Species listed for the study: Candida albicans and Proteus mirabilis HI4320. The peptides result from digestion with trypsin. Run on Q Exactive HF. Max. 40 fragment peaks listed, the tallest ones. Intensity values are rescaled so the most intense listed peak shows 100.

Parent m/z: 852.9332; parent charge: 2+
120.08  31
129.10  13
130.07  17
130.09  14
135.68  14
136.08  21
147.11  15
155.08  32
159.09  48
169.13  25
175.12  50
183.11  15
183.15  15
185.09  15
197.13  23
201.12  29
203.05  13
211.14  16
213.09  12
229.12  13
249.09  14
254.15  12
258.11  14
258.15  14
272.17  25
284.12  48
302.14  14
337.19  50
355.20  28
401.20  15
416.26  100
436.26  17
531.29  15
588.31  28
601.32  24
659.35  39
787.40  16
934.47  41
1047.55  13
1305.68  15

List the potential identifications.
ATEVEQLFQAGN[Deamidated]GALR
Assignment confidence: near certain, 99%

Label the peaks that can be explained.
Imm-F 120.08
b2-H2O 155.08
y1 175.12
int(EV-CO) 201.12
int(EV) 229.12
int(EQ) 258.11
b3-H2O 284.12
b3 302.14
b4 401.20
y4 416.26
y5 531.29
y6 588.31
y7 659.35
y8 787.40
y9 934.47
y10 1047.55

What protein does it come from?
LysR-family transciptional regulator (rscR, B4ETA7, Proteus mirabilis), residues 77 to 92.

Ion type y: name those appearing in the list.
y1, y4, y5, y6, y7, y8, y9 and y10.

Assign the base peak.
At m/z 416.26 the ion is y4, which denotes the last 4 residues (GALR), charge 1+.

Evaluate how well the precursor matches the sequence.
The mass error is +2.3 ppm, as the calculated m/z is 852.9312.